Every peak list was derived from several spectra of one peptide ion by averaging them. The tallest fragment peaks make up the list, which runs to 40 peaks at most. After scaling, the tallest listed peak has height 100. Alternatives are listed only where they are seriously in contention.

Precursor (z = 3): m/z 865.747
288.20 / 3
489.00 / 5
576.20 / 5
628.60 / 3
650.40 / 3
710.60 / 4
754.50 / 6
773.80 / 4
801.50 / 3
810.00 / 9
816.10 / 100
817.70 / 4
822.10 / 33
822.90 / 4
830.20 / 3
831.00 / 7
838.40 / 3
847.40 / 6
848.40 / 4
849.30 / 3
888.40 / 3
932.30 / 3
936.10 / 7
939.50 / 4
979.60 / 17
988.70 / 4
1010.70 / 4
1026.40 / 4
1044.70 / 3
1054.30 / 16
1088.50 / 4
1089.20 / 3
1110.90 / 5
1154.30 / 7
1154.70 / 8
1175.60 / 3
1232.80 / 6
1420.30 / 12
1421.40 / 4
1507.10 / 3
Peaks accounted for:
m/z 288.20: y2+
m/z 489.00: b4+
m/z 576.20: b5+
m/z 650.40: y5+
m/z 710.60: b13++
m/z 822.10: b22+++
m/z 1010.70: y18++
m/z 1054.30: y19++
m/z 1088.50: y9+
m/z 1089.20: b10-H2O+
m/z 1154.70: b21++
m/z 1175.60: y10+
m/z 1232.80: b22++
m/z 1420.30: b13+
m/z 1421.40: b13+ isotope
Ranking: {"C[+39.9949]MTLSGC[+57.0215]QSVAEISPDLIQFSRL": "90%"}
Calculated monoisotopic mass: 2594.2179 Da
Bond coverage: 7 of 22
From protein: 2-Hydroxyacid oxidase 2 (Hao2, Q07523)
Organism: Rattus norvegicus
Residues whose order the peaks leave open: C1-L4, G6-I13, P15-I18, Q19-S21

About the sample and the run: Taxonomy: Rattus norvegicus. Precursors were fragmented using CID. Fragment tolerance: 0.5 m/z.